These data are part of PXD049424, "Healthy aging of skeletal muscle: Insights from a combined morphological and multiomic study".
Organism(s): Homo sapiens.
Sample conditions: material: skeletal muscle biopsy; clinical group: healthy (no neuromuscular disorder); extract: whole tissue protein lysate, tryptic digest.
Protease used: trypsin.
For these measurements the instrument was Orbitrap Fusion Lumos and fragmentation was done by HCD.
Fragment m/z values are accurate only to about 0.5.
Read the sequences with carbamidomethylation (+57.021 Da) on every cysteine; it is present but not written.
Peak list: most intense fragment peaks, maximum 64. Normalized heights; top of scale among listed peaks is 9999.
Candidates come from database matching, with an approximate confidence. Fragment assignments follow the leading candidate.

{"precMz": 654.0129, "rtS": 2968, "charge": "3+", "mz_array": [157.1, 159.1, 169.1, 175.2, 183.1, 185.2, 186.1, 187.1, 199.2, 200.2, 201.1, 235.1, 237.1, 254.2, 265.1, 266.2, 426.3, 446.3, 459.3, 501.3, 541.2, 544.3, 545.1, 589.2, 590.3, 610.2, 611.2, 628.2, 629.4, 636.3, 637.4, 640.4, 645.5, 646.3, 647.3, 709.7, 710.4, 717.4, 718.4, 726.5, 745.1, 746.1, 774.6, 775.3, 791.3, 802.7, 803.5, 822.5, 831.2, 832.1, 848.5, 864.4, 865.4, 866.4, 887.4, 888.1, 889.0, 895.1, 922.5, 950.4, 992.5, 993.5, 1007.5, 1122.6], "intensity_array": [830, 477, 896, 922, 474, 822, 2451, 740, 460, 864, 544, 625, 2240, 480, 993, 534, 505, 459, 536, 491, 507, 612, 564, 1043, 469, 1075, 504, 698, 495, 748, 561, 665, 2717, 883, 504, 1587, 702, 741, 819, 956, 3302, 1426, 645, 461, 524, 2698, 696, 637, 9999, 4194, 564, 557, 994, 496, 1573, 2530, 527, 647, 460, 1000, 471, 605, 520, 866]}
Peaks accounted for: {"y1": 175.2, "y9^2": 544.3, "y10^2": 610.2, "y11^2": 645.5, "y12^2": 709.7, "y13^2": 745.1, "y14^2": 802.7, "y15^2": 831.2, "y16^2": 887.4, "b2": 186.1, "y1-H2O": 157.1, "b2-NH3": 169.1}
Peptide call: ANIGDAQAMGQRPITFLR isolated at M+1 (prob. 90%)
Elemental formula: C84H139N27O25S
Protein match: Alanine aminotransferase 1 (GPT, P24298)
Organism: Homo sapiens
Precursor neutral mass: 1959.017 Da (M+1 peak)
Order not shown by the fragments: A1-N2, G10-L17